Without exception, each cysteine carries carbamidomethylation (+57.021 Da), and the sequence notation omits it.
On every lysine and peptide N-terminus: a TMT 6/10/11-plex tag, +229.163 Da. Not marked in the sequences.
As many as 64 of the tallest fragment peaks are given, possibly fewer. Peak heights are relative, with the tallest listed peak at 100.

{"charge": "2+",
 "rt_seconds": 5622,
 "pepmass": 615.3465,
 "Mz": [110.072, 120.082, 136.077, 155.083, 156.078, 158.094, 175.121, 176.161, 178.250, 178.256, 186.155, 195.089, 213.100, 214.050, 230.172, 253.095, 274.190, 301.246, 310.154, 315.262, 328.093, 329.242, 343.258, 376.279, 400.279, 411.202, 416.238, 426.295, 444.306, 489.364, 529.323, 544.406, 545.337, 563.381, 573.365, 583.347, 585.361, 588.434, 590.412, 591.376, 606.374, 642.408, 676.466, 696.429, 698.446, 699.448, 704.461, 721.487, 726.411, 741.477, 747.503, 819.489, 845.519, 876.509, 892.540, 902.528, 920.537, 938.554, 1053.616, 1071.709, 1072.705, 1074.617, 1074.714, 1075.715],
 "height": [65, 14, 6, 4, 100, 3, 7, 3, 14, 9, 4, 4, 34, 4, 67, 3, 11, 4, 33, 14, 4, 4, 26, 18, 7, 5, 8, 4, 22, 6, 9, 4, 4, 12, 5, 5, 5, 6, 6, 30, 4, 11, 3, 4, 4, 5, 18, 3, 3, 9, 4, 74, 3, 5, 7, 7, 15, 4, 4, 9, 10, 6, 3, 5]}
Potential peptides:
- ITFLDTPGH, 0.99
Mods: only the fixed ones | Calculated mass: 1228.6655 Da | Precursor error: +10.5 ppm | Explained intensity: 70% | Backbone bonds with an ion: 8 of 8 | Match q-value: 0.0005 | Organism: Desulfitobacterium hafniense | Peptide ends: one end was not made by the enzyme
Matched peaks: 156.078: y(1) +H, 213.100: y(2) +G, 310.154: y(3) +P, 411.202: y(4) +T, 343.258: b(1) +I, 444.306: b(2) +T, 591.376: b(3) +F, 704.461: b(4) +L, 819.489: b(5) +D, 920.537: b(6) +T, 1074.617: b(8) +PG, 195.089: y(2)-H2O, 426.295: b(2)-H2O, 573.365: b(3)-H2O, 902.528: b(6)-H2O, 315.262: a(1), 563.381: a(3), 676.466: a(4), 892.540: a(6), 155.083: internal PG, 110.072: immonium H, 120.082: immonium F, 230.172: tag ion

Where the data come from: The origin of the sample is Desulfitobacterium hafniense DCB-2. Experimental condition: strain: DCB-2; material: cells; extract: OFF-Gel peptide fraction; fraction: 05. The digest was prepared with trypsin. Note that the data were acquired on Orbitrap Fusion Lumos with HCD fragmentation.